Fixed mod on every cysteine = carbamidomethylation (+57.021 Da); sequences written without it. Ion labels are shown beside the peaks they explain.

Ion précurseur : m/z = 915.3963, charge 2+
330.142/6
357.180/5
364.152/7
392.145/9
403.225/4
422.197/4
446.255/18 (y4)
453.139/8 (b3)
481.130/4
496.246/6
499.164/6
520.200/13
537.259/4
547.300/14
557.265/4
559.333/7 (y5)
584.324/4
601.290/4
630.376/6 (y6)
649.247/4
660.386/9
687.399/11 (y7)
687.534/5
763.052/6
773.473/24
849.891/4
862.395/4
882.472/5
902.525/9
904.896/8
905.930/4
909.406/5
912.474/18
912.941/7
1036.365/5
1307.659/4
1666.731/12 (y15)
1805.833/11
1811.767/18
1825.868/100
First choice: YCENDNEAFGAIDAIK (0.90)
Chemical formula: C78H116N20O29S
Error: -8.6 ppm
Share of listed intensity explained: 15%
Bonds covered: 6 of 15
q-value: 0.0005
Peptide ends: one end was not made by the enzyme

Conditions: Digested with trypsin.